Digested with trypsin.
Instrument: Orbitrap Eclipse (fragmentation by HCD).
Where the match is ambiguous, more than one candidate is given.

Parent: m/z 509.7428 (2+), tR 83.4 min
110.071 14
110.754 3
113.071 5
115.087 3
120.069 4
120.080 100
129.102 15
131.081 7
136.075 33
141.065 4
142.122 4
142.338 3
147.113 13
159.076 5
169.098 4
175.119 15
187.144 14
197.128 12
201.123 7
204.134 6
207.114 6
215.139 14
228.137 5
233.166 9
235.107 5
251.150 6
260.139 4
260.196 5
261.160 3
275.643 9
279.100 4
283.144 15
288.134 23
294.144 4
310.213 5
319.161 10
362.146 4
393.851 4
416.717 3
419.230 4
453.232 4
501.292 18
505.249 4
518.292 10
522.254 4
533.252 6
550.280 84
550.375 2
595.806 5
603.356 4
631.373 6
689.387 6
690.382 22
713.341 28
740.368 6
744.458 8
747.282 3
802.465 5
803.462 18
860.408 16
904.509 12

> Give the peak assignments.
- y1 +R, 175.119
- y3 +FM, 453.232
- y4 +P, 550.280
- y4++, 275.643
- y6 +FY, 860.408
- b2 +GT, 159.076
- y4-NH3, 533.252
- b2-H2O, 141.065
- b3-H2O, 288.134
- a2, 131.081
- imm(F), 120.080
- imm(Y), 136.075

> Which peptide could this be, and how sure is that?
1) GTFYPFMR (very strong)

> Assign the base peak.
Ion: imm(F). m/z: 120.080. Corresponds to the immonium ion of phenylalanine.

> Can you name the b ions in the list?
b2.

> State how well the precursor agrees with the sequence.
Theory gives m/z 509.7444; the error is then -3.1 ppm.

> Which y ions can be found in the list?
y1, y3, y4 and y6.